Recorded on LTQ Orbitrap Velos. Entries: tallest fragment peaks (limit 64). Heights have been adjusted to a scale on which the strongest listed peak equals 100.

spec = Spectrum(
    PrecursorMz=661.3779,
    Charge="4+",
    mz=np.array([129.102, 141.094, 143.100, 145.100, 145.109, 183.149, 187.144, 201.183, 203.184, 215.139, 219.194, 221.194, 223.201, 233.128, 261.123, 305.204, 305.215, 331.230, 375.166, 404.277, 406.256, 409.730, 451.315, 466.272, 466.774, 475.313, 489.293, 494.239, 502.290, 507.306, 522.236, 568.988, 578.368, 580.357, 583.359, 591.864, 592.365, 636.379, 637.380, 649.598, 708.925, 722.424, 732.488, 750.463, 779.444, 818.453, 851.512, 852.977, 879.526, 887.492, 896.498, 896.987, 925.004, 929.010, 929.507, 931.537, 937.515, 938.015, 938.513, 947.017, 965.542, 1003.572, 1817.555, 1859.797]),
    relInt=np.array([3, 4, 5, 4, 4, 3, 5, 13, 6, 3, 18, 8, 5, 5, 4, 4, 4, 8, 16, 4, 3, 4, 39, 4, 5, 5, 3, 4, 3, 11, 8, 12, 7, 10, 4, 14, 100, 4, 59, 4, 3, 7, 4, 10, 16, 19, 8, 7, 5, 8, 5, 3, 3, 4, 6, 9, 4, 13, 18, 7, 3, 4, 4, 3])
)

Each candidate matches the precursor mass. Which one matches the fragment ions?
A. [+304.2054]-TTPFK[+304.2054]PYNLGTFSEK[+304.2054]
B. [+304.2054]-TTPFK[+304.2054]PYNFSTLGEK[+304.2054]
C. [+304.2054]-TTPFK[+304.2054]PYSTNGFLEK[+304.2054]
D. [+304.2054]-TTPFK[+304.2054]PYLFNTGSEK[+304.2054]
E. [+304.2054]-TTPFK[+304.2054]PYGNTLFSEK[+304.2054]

[+304.2054]-TTPFK[+304.2054]PYNFSTLGEK[+304.2054], listed as B.

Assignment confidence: 0.99
Marked peaks: int. TL-CO at 187.14, int. TL at 215.14, int. PY-CO at 233.13, int. PY at 261.12, tag ion at 305.22, int. PYN at 375.17, b(1) at 406.26, y(1) at 451.32, b(2)-H2O at 489.29, b(2) at 507.31, int. PYNF at 522.24, y(2) at 580.36, b(5)-H2O²⁺ at 583.36, b(5)²⁺ at 592.37, y(3) at 637.38, b(7)²⁺ at 722.42, y(4) at 750.46, b(8)²⁺ at 779.44, y(5) at 851.51, b(9)²⁺ at 852.98, b(10)-H2O²⁺ at 887.49, b(10)²⁺ at 896.50, b(10)²⁺ isotope at 896.99, b(11)-H2O²⁺ at 938.02, b(11)-H2O²⁺ isotope at 938.51, b(11)²⁺ at 947.02